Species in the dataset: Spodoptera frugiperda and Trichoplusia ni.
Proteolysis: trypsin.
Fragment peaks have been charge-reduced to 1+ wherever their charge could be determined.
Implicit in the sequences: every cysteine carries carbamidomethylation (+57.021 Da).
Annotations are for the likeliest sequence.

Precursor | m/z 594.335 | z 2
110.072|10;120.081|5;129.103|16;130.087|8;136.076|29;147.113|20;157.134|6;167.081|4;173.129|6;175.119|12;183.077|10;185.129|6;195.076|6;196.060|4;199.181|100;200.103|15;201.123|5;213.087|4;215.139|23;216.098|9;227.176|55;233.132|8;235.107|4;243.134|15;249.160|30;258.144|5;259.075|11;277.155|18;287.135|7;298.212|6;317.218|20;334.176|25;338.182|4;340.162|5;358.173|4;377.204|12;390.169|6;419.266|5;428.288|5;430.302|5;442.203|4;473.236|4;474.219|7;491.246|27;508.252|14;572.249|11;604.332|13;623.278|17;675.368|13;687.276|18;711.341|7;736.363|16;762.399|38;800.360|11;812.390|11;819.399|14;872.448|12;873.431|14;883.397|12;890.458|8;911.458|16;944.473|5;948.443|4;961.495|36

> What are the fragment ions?
y1 +K at 147.113 | y3 +TE at 377.204 | y4 +N at 491.246 | y5 +I at 604.332 | y6 +A at 675.368 | y7 +S at 762.399 | y8 +Q at 890.458 | y9 +A at 961.495 | b2 +LL at 227.176 | b3 +A at 298.212 | y1-H2O at 129.103 | y1-NH3 at 130.087 | y2-H2O at 258.144 | y4-H2O at 473.236 | y4-NH3 at 474.219 | y8-H2O at 872.448 | y8-NH3 at 873.431 | y9-NH3 at 944.473 | a2 at 199.181 | internal-LA-CO at 157.134 | internal-LA at 185.129 | internal-AQ at 200.103 | internal-QS at 216.098 | internal-AQS at 287.135 | internal-AQSA at 358.173

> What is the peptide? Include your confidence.
LLAQSAINTEK (prob. 0.99)

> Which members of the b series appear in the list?
b2 and b3.